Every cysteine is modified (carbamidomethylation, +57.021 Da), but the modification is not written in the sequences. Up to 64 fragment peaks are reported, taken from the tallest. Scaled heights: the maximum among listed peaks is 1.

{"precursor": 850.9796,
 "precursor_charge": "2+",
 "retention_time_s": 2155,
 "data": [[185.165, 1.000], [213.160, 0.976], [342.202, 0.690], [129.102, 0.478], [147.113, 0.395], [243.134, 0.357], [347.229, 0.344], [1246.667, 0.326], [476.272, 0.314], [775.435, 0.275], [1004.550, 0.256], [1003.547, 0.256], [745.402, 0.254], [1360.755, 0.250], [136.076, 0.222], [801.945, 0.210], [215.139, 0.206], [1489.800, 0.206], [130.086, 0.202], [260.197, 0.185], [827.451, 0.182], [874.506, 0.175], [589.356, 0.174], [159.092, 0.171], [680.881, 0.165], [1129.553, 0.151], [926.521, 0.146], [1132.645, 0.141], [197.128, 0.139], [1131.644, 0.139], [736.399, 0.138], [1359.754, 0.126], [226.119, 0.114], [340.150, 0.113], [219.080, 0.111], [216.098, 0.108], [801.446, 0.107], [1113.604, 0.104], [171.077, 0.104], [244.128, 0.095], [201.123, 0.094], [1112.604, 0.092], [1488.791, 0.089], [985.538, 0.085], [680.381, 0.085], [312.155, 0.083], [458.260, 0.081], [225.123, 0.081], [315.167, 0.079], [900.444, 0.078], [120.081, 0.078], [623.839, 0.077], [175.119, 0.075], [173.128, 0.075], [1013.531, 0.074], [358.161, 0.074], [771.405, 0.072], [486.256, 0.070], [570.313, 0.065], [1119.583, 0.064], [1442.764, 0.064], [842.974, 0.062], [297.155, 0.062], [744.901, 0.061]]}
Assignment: VLEIDKEVWIESIK (confident)
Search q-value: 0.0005
Protein's organism: Acetivibrio thermocellus
Precursor neutral mass: 1699.945 Da
Peak annotations: 129.102 = y1-H2O | 130.086 = y1-NH3 | 147.113 = y1 | 159.092 = W immonium | 173.128 = int(SI-CO) | 185.165 = a2 | 201.123 = int(SI) | 213.160 = b2 | 215.139 = int(LE-CO) | 225.123 = int(LE-H2O) | 243.134 = int(LE) | 244.128 = int(DK) | 260.197 = y2 | 340.150 = int(EID-H2O) | 342.202 = b3 | 347.229 = y3 | 358.161 = int(EID) | 458.260 = y4-H2O | 476.272 = y4 | 486.256 = int(EIDK) | 570.313 = b5 | 589.356 = y5 | 623.839 = y10++ | 680.381 = y11++ | 744.901 = y12++ | 775.435 = y6 | 801.446 = y13++ | 827.451 = b7 | 874.506 = y7 | 926.521 = b8 | 985.538 = y8-H2O | 1003.547 = y8 | 1004.550 = y8 isotope | 1112.604 = b9 | 1113.604 = b9 isotope | 1131.644 = y9 | 1132.645 = y9 isotope | 1246.667 = y10 | 1359.754 = y11 | 1488.791 = y12

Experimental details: Conditions of this sample: organism: SEM1b microbial consortium (Ruminiclostridium thermocellum, Coprothermobacter proteolyticus, Methanothermobacter thermautotrophicus and others); material: cells from culture; medium: spruce cellulose medium; time: 13 h. The digest was prepared with trypsin. Acquisition: HCD on Q Exactive.